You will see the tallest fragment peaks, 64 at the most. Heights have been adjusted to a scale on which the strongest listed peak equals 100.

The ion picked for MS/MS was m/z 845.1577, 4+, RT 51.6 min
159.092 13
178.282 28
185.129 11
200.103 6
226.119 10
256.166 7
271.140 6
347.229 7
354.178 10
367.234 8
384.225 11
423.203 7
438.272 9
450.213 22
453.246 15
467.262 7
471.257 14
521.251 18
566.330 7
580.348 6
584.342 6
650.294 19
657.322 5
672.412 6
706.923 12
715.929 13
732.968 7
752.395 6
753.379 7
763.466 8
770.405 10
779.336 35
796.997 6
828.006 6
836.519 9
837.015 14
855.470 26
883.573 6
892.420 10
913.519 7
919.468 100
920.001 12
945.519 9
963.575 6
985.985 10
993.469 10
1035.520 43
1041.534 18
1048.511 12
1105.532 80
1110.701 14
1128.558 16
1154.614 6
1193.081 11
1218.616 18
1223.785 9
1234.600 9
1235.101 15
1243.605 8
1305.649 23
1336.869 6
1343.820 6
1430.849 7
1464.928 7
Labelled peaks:
ion	m/z
Imm-W	159.092
internal IA	185.129
y4	450.213
y5	521.251
y6	650.294
y7	779.336
b8	855.470
y8	892.420
b17-H2O²⁺	919.468
b18²⁺	985.985
y9	993.469
b19²⁺	1035.520
b20²⁺	1128.558
b21²⁺	1193.081
b22-H2O²⁺	1234.600
b22-NH3²⁺	1235.101
b22²⁺	1243.605
Proposed peptide: YLGIHIASPVFDGAREEDVWETLEEAGMSR 90%
Modifications: none | Backbone bonds with an ion: 10 of 29 | Residues whose order the peaks leave open: Y1-S8, P9-D18, G27-R30

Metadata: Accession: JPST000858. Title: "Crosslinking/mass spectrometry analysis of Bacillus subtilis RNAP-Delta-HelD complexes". The sample: organism: Bacillus subtilis; material: purified RNA polymerase complex; genotype: RNAP from helD and rpoE (delta) deletion strain; treatment: delta and HelD added; extract: SEC-enriched crosslinked peptides; fraction: SEC fraction 5. Protease used: trypsin. Instrument for these spectra: Orbitrap Fusion Lumos.